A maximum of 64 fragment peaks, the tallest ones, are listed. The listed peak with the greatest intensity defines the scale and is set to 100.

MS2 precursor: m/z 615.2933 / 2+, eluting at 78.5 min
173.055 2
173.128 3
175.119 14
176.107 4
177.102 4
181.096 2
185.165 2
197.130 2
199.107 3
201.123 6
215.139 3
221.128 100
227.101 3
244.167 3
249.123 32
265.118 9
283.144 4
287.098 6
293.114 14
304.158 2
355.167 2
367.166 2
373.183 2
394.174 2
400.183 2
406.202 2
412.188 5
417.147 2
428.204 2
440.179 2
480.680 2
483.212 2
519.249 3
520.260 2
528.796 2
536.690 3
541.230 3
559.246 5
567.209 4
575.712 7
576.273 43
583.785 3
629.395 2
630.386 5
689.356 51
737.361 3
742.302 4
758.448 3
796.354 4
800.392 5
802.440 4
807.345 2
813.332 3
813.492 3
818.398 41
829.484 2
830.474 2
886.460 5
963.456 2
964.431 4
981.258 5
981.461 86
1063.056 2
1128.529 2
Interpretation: TFYELGNTER
Certainty: 99%
Competing matches: nothing close
Calculated mass: 1228.5724 Da | Intensity explained: 75% | Bond coverage: 8 of 9 | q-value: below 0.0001 | Source protein: Ancillary SecYEG translocon subunit/Cell division coordinator CpoB TPR domain-containing protein (aq_1247, O67290) | Observed mass: 1228.572 Da | Order not shown by the fragments: N7-T8
Peak identities: 221.128 [a(2)], 981.461 [y(8)], 689.356 [y(6)], 576.273 [y(5)], 818.398 [y(7)], 249.123 [b(2)], 293.114 [internal YE], 175.119 [y(1)], 265.118 [internal YE-CO], 800.392 [y(7)-H2O], 412.188 [b(3)], 559.246 [y(5)-NH3], 964.431 [y(8)-NH3], 519.249 [y(4)], 541.230 [b(4)], 394.174 [b(3)-H2O], 963.456 [y(8)-H2O], 1128.529 [y(9)], 304.158 [y(2)], 440.179 [internal FYE]

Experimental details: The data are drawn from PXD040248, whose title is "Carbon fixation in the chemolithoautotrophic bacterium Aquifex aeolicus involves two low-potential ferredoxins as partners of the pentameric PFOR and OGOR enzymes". Sampled organism(s): Aquifex aeolicus. The sample: strain: VF5; material: cells; medium: SME mineral medium with thiosulfate under H2/CO2; time: late exponential phase; extract: total protein extract (5% SDS), S-Trap digestion. Enzyme: trypsin. For these measurements the instrument was Q Exactive and fragmentation was done by HCD.